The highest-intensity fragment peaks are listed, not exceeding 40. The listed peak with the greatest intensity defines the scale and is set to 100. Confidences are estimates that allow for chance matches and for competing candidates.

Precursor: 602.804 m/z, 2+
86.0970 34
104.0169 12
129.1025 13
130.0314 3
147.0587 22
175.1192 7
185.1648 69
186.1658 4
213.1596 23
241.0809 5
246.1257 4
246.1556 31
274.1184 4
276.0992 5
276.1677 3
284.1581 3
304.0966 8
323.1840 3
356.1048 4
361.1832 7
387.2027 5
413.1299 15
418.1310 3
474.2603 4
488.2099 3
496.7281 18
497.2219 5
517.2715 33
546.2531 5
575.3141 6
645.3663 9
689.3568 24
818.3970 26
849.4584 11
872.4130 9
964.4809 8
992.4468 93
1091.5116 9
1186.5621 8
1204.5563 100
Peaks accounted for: imm L/I = 86.0970; y1 = 175.1192; a2 = 185.1648; a2 M+1 = 186.1658; b2 = 213.1596; y2 = 246.1556; C[Propionamide]E-CO internal = 276.0992; C[Propionamide]E internal = 304.0966; y3 = 361.1832; b3 = 387.2027; y4 = 474.2603; y8-NH3²⁺ = 488.2099; y8²⁺ = 496.7281; y9²⁺ = 546.2531; y5 = 575.3141; y6 = 689.3568; y7 = 818.3970; y8 = 992.4468; y9 = 1091.5116
Likeliest peptide: IVC[Propionamide]ENTLDAR
Chance of being right: 0.90
PTMs: propionamide on C3; Elemental formula: C49H85N15O18S; Share of listed intensity explained: 58%; Cleavages seen: 9 of 9; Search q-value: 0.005; Stretches of unproven order: none

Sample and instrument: The sample analysed here came from Arabidopsis thaliana. The sample: strain: Col-0; material: root; treatment: biotin 150 µM, 1 h; extract: streptavidin pull-down of biotinylated proteins. Cleaved with trypsin. Spectrometer: Q Exactive HF. Charge deconvolution was applied to those fragments whose charge was readable.